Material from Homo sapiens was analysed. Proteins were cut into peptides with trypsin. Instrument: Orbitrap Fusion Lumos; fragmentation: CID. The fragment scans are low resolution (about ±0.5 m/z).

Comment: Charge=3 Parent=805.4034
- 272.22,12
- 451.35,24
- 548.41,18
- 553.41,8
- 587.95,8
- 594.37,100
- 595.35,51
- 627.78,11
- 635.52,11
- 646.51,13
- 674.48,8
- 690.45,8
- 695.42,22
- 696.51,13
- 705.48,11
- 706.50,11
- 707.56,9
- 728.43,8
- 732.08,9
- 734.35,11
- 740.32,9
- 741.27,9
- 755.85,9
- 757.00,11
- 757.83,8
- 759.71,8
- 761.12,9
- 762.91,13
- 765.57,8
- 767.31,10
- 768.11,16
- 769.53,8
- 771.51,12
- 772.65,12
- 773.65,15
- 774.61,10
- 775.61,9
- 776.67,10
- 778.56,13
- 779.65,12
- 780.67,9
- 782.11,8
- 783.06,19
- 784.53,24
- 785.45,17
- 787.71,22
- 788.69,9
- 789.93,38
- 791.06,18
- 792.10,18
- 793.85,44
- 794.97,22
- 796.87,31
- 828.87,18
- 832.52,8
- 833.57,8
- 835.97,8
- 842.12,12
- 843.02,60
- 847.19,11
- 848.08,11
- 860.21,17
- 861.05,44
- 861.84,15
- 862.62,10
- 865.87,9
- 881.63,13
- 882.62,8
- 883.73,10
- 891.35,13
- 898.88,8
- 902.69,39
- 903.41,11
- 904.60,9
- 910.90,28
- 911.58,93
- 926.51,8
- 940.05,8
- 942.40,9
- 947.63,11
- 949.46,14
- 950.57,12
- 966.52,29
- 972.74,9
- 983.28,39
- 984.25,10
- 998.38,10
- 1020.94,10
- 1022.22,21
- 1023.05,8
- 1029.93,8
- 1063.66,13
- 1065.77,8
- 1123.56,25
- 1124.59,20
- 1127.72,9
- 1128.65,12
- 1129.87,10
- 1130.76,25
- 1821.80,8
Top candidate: (tmtpro)-EWSLESSPAQNWTPPQPR - very likely, 90%
Chemical formula: C102[13C]7H161N27[15N]2O33
Precursor mass error: -4.3 ppm
Matched intensity: 19%
Peak identities: 272.22 y2; 594.37 y5; 695.42 y6; 881.63 y7; 949.46 b5; 767.31 b11++; 910.90 b13++; 646.51 y11++ or b9++; 1123.56 y9 or b7; 595.35 y5 M+1; 696.51 y6 M+1; 882.62 y7 M+1